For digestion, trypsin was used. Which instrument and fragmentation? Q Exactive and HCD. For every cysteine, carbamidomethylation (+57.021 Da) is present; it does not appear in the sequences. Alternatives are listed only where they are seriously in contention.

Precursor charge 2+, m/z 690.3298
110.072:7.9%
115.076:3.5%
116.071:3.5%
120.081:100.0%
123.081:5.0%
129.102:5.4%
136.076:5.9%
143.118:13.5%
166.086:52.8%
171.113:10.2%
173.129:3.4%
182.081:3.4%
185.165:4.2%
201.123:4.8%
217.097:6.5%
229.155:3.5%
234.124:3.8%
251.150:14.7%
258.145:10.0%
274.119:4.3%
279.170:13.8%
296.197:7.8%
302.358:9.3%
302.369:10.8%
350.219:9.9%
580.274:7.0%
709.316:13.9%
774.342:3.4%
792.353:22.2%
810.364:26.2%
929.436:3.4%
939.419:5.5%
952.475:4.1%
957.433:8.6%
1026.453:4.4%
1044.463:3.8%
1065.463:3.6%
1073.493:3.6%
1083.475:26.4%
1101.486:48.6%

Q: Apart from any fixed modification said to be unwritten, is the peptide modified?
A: The answer is no.

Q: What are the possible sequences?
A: LHVDDETFSGLF (0.99)

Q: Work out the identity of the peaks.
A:
y1: 166.086
y2: 279.170
b2: 251.150
b3: 350.219
b5: 580.274
b6: 709.316
b7: 810.364
b8: 957.433
b9: 1044.463
b10: 1101.486
b7-H2O: 792.353
b8-H2O: 939.419
b9-H2O: 1026.453
b10-H2O: 1083.475
a8: 929.436
a10: 1073.493
int. GL-CO: 143.118
int. GL: 171.113
int. SGL: 258.145
imm(H): 110.072
imm(F): 120.081

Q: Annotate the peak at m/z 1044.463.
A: The signal at m/z 1044.463 corresponds to b9, namely the first 9 residues (LHVDDETFS), charge 1+.